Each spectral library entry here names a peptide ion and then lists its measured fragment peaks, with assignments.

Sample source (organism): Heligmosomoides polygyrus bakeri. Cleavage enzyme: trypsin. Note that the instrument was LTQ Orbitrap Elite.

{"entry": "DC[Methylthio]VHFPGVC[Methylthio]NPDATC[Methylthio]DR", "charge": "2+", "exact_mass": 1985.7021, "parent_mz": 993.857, "moz": [110.071, 175.119, 237.099, 257.140, 265.030, 285.135, 313.130, 364.099, 384.202, 386.129, 439.165, 456.136, 473.164, 484.132, 501.159, 540.199, 603.207, 611.228, 620.233, 648.227, 670.249, 743.783, 802.305, 812.312, 823.308, 861.845, 901.367, 937.350, 942.425, 985.343, 1086.347, 1165.386, 1185.406, 1242.438, 1259.510, 1322.466, 1339.489, 1376.485, 1486.557], "rel": [211, 54, 25, 63, 34, 121, 14, 14, 17, 15, 11, 12, 138, 14, 667, 14, 14, 106, 192, 442, 47, 68, 13, 118, 44, 15, 27, 27, 19, 36, 61, 29, 16, 53, 13, 27, 999, 20, 193], "ion": ["imm H", "y1", "", "int HF-CO", "b2", "int HF", "", "b3", "int VHF", "int C[Methylthio]VH", "", "", "a4", "", "b4", "", "", "y5", "a5", "b5", "y12++", "y13++", "b7", "y14++", "y7", "y15++", "b8", "y8", "", "precursor-NH3++", "y9", "", "y10", "y11", "", "y12-NH3", "y12", "b12", "y13"]}
Confidence in the match: firm, 99%

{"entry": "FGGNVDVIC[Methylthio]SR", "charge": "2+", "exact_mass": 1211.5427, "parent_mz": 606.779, "moz": [110.071, 120.080, 127.075, 136.075, 144.073, 147.112, 155.075, 172.073, 175.118, 177.102, 186.124, 189.091, 199.129, 201.110, 205.097, 217.095, 226.127, 229.094, 251.070, 257.093, 262.128, 271.144, 283.141, 300.167, 328.162, 331.140, 348.167, 359.135, 369.153, 376.161, 380.156, 386.168, 394.140, 411.148, 426.164, 430.209, 443.191, 447.236, 458.204, 475.231, 489.200, 507.211, 524.233, 545.236, 573.231, 590.258, 597.770, 623.301, 672.301, 689.321, 738.328, 748.312, 794.917, 837.396, 847.385, 951.438, 991.437, 1008.461, 1048.456, 1065.481], "rel": [26, 573, 43, 14, 10, 15, 45, 61, 42, 107, 36, 15, 10, 20, 228, 38, 22, 84, 95, 20, 165, 20, 22, 56, 64, 157, 61, 81, 25, 198, 18, 19, 37, 219, 26, 177, 17, 121, 72, 91, 42, 41, 384, 21, 49, 46, 55, 345, 21, 16, 999, 49, 27, 286, 31, 106, 27, 210, 64, 352], "ion": ["", "imm F", "", "", "", "", "", "int GN", "y1", "a2", "", "", "", "", "b2", "", "", "int GGN", "", "", "", "", "", "", "int GGNV", "", "a4", "b4-NH3", "", "b4", "", "int GNVD", "", "y3", "", "", "", "a5", "b5-NH3", "b5", "", "y4-NH3", "y4", "", "b6-NH3", "b6", "precursor-H2O++", "y5", "b7-NH3", "b7", "y6", "", "", "y7", "", "y8", "y9-NH3", "y9", "y10-NH3", "y10"]}
Confidence in the match: firm, 99%

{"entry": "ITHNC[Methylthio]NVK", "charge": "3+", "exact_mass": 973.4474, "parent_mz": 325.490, "moz": [110.071, 120.080, 122.031, 129.101, 130.085, 136.074, 138.066, 147.112, 150.070, 167.091, 175.105, 178.061, 187.126, 193.103, 195.087, 204.083, 211.119, 222.088, 231.114, 233.161, 239.114, 246.180, 252.110, 261.140, 264.047, 270.123, 286.096, 294.124, 309.200, 316.145, 343.003, 344.971, 350.103, 353.159, 360.219, 363.133, 372.157, 378.090, 380.665, 386.150, 391.661, 400.659, 404.665, 407.186, 409.176, 414.191, 422.180, 431.188, 449.171, 466.241, 474.156, 477.159, 502.164, 509.222, 515.160, 571.174, 586.225, 588.204, 606.238, 614.219, 616.196, 623.264, 670.244, 687.269, 715.265, 760.324], "rel": [134, 71, 36, 306, 188, 26, 12, 311, 17, 128, 16, 16, 29, 30, 152, 31, 112, 117, 26, 18, 511, 100, 47, 16, 117, 13, 26, 21, 39, 25, 292, 51, 16, 90, 69, 15, 66, 110, 915, 65, 36, 82, 62, 14, 54, 53, 152, 999, 29, 18, 15, 53, 62, 99, 55, 29, 20, 34, 68, 50, 196, 524, 20, 37, 81, 42], "ion": ["imm H", "", "", "y1-H2O", "y1-NH3", "", "", "y1", "", "", "", "", "", "", "", "", "int TH-CO", "", "", "", "int TH", "y2", "int HN", "", "int NC[Methylthio]", "", "", "", "", "", "", "", "", "int THN", "y3", "", "y6-NH3++", "int NC[Methylthio]N", "y6++", "", "", "", "", "", "", "", "y7-H2O++", "y7++", "", "b4", "", "int NC[Methylthio]NV", "", "y4", "", "", "", "", "y5-NH3", "", "", "y5", "", "", "", "y6"]}
Confidence in the match: firm, 99%